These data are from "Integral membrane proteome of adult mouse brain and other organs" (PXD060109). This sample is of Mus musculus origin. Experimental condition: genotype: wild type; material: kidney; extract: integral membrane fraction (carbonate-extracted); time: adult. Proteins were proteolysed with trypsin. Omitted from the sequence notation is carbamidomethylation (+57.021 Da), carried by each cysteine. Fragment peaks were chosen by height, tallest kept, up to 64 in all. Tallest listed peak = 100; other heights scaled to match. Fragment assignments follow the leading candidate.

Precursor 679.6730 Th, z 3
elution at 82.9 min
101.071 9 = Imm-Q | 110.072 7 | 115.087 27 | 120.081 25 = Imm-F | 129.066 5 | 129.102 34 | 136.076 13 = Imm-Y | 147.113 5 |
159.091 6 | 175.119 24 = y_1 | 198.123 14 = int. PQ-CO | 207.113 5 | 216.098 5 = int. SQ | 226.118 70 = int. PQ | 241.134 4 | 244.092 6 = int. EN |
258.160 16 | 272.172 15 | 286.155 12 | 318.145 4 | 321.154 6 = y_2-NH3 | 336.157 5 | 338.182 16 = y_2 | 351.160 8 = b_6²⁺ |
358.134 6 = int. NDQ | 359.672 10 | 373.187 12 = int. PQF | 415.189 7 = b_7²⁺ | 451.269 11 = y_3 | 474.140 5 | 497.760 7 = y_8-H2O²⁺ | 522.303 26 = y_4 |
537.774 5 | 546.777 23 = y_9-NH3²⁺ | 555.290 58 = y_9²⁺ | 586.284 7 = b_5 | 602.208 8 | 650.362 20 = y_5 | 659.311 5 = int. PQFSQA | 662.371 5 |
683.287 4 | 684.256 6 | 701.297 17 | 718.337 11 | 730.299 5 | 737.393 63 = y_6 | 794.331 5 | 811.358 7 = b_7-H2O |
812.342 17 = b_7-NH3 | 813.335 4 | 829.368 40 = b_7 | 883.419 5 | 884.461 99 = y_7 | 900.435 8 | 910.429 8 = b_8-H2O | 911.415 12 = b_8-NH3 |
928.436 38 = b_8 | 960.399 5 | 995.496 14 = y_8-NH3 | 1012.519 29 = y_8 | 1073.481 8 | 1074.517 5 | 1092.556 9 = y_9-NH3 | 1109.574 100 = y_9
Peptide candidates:
1. VKDENDQVPQFSQAIYR (0.98)
Elemental formula: C89H137N25O30 | Precursor mass error: +0.4 ppm | Matched intensity: 76% | Backbone bonds with an ion: 12 of 16 | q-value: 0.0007 | Source protein: Cadherin-16 (Cdh16, O88338) | Position in protein: 118-134 | Neutral mass: 2035.997 Da | Residues the ladder does not order: V1-N5